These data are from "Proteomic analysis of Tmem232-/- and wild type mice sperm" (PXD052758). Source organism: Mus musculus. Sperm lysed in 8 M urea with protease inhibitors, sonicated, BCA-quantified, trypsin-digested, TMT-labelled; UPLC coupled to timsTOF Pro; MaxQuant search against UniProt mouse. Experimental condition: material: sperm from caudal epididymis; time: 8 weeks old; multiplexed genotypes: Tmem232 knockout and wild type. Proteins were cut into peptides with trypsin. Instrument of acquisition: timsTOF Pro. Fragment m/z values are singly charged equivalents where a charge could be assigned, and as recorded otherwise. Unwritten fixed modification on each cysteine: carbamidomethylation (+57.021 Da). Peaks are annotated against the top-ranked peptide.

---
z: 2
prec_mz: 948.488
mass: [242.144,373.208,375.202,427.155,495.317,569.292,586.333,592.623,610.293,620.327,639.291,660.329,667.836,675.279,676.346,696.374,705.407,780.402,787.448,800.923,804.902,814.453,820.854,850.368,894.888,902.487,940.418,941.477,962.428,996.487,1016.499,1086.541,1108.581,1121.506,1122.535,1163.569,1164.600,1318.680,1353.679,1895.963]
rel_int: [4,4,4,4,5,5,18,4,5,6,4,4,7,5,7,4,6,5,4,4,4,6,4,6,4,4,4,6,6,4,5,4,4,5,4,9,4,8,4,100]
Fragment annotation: 1016.499: y(10) | 1163.569: y(11) +F | 586.333: b(5) | 667.836: b(11)-H2O^2 | 1895.963: parent
Ranked matches:
  KACLIFFDEIDAIGGAR	0.60
  other	0.40